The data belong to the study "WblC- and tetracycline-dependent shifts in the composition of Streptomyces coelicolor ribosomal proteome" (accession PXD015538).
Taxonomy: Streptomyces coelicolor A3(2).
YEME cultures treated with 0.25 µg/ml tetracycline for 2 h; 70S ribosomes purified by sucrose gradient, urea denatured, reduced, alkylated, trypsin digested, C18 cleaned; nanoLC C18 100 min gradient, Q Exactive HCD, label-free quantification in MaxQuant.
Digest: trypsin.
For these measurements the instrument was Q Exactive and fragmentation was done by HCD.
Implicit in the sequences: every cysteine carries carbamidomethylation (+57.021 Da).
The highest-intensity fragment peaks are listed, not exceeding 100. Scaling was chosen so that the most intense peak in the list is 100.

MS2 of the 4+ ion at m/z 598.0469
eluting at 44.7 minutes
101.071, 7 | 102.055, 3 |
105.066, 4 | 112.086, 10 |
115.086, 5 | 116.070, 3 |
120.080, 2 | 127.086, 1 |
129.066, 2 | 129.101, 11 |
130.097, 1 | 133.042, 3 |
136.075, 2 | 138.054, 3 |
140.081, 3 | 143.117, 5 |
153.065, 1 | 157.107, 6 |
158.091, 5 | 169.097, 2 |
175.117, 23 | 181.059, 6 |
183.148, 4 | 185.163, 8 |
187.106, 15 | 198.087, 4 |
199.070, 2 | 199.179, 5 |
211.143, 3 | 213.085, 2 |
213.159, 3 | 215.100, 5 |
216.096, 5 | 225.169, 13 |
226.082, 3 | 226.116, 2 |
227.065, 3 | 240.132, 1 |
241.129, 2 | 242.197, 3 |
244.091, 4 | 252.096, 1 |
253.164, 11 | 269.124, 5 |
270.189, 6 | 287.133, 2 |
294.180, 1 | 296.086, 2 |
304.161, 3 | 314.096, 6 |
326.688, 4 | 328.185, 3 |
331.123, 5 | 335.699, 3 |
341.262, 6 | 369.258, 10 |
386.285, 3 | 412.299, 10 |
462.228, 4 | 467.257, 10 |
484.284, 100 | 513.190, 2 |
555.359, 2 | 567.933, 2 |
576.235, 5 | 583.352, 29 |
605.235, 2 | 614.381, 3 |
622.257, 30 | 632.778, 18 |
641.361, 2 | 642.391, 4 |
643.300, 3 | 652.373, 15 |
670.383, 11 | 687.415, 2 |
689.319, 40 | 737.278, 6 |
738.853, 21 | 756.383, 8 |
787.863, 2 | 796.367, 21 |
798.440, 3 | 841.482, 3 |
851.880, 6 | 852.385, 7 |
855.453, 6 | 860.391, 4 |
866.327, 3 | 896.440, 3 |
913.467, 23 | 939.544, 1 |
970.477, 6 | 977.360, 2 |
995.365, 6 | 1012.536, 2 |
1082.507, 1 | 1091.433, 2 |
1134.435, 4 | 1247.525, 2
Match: RLVDVSQDVIIREEDCGTER (confidence 99%)
Modified residues: only the fixed ones
Formula: C97H165N31O37S
Calculated monoisotopic mass: 2388.1703 Da
Bond coverage: 17 of 19
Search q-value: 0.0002
From protein: DNA-directed RNA polymerase subunit beta' (rpoC, Q8CJT1)
Organism: Streptomyces coelicolor
Stretches of unproven order: R1-L2, G17-T18
Interpreted peaks: [(101.07, "imm Q"), (102.06, "imm E"), (112.09, "imm R-NH3"), (127.09, "b2-NH3++"), (133.04, "imm C(cam)"), (157.11, "y1-H2O"), (158.09, "y1-NH3"), (169.10, "internal VS-H2O"), (175.12, "y1"), (185.16, "internal LV-CO"), (187.11, "internal VS"), (198.09, "internal SQ-H2O"), (213.16, "internal LV"), (215.10, "internal VD"), (216.10, "internal SQ"), (242.20, "a2"), (244.09, "internal QD"), (253.16, "b2-NH3"), (270.19, "b2"), (287.13, "y2-NH3"), (304.16, "y2"), (326.69, "b6-H2O++"), (328.19, "internal LVD"), (331.12, "internal SQD"), (341.26, "a3"), (369.26, "b3"), (462.23, "y4"), (467.26, "b4-NH3"), (484.28, "b4"), (555.36, "a5"), (576.24, "y9++"), (583.35, "b5"), (605.24, "y5-NH3"), (622.26, "y5"), (632.78, "y10++"), (642.39, "a6"), (652.37, "b6-H2O"), (670.38, "b6"), (689.32, "y11++"), (737.28, "y6"), (738.85, "y12++"), (796.37, "y13++"), (798.44, "b7"), (851.88, "y14-NH3++"), (852.39, "y14-NH3++ isotope"), (860.39, "y14++"), (866.33, "y7"), (896.44, "b8-NH3"), (913.47, "b8"), (977.36, "y8-H2O"), (995.37, "y8"), (1012.54, "b9"), (1134.44, "y9-NH3"), (1247.53, "y10-NH3")]